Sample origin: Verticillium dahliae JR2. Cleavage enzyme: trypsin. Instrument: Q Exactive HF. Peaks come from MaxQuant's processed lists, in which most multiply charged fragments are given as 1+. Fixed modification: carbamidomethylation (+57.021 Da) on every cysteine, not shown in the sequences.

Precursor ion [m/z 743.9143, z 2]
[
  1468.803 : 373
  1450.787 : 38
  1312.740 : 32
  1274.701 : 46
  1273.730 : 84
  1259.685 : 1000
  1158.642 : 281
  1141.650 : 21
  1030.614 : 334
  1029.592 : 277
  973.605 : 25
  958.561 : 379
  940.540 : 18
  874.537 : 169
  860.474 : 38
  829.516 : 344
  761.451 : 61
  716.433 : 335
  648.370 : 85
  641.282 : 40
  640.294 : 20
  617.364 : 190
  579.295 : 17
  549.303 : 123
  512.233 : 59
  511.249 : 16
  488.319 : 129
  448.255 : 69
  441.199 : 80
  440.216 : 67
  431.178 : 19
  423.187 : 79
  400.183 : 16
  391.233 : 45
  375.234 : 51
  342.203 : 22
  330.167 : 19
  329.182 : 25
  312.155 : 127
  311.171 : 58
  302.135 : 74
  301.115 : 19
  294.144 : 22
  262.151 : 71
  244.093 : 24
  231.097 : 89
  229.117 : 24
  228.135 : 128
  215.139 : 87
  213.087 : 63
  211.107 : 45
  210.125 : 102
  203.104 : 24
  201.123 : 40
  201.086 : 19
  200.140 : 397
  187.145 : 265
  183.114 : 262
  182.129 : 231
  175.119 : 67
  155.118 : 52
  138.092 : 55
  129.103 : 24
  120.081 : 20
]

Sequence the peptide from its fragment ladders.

The 2+ precursor at m/z 743.9143 corresponds to a neutral mass of 1485.814 Da.

y series read C-terminus first; origin at water plus a proton (19.018):
y1 175.119: +156.101 = R
y2 262.151: +87.032 = S
y3 375.234: +113.083 = L/I
y4 488.319: +113.085 = L/I
y5 617.364: +129.045 = E
y6 716.433: +99.069 = V
y7 829.516: +113.083 = L/I
y8 958.561: +129.045 = E
y9 1029.592: +71.031 = A
y10 1158.642: +129.050 = E
y11 1259.685: +101.043 = T
Mass difference, last y ion to MH+: 227.14 = a gap consistent with A + R, or L/I + N, or Q + V

b-ion series, N-terminus onward, starting at 1.007 (a proton):
b2 228.135: +227.128 = a gap consistent with A + R, or L/I + N, or Q + V
b3 329.182: +101.047 = T

Partial sequence: <227.128>TEAELVELLSR. L is written for L/I.

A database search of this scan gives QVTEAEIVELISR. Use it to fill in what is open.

227.128 Da is QV, whose residues add up to 227.127.
Total: 1485.804 Da calculated, 1485.814 Da from the precursor.

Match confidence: probable
Explained peaks: y1 at 175.119 | y2 at 262.151 | y3 at 375.234 | y4 at 488.319 | y5 at 617.364 | y6 at 716.433 | y7 at 829.516 | y8 at 958.561 | y9 at 1029.592 | y10 at 1158.642 | y11 at 1259.685 | b2 at 228.135 | b3 at 329.182 | y8-H2O at 940.540 | b2-H2O at 210.125 | b2-NH3 at 211.107 | b3-H2O at 311.171 | b3-NH3 at 312.155 | b4-H2O at 440.216 | b4-NH3 at 441.199 | b5-H2O at 511.249 | b5-NH3 at 512.233 | b6-H2O at 640.294 | b6-NH3 at 641.282 | a2 at 200.140 | internal VT-H2O at 183.114 | internal EA at 201.086 | internal VT at 201.123 | internal TE-CO at 203.104 | internal TE-H2O at 213.087 | internal VE at 229.117 | internal TE at 231.097 | internal TEA at 302.135 | internal VTE at 330.167 | internal EIV at 342.203 | internal TEAE at 431.178